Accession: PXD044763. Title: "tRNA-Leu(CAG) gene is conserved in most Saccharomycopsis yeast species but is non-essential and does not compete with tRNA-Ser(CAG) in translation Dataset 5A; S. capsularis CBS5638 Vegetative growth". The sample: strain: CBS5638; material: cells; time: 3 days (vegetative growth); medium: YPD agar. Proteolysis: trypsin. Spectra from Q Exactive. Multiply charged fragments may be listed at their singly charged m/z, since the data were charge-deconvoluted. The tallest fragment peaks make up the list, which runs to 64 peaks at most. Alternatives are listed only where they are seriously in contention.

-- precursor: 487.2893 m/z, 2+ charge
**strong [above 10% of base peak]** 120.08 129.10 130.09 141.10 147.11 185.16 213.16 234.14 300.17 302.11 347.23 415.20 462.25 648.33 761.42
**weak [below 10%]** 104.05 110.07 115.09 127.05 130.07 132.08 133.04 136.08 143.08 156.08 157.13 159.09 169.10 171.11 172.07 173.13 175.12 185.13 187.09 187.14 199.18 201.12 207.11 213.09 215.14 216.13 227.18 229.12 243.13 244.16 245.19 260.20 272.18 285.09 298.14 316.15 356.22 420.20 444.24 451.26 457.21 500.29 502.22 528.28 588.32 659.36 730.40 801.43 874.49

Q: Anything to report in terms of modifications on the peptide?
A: Negative.

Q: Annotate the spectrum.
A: 129.10 (y(1)-H2O) | 130.09 (y(1)-NH3) | 147.11 (y(1)) | 159.09 (immonium W) | 173.13 (int(IS-CO)) | 185.16 (a(2)) | 199.18 (int(II-CO)) | 201.12 (int(IS)) | 213.16 (b(2)) | 216.13 (y(2)-H2O) | 227.18 (int(II)) | 229.12 (int(DI)) | 234.14 (y(2)) | 272.18 (int(IW-CO)) | 298.14 (int(DIS-H2O)) | 300.17 (int(IW)) | 302.11 (int(WD)) | 316.15 (int(DIS)) | 347.23 (y(3)) | 415.20 (int(IWD)) | 444.24 (y(4)-H2O) | 462.25 (y(4)) | 502.22 (int(WDIS)) | 528.28 (int(IIWD)) | 648.33 (y(5)) | 761.42 (y(6))

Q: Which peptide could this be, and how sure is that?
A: VIIWDISK
Probability: 0.99

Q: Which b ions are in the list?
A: b2.

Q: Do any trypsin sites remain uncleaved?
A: No site was missed.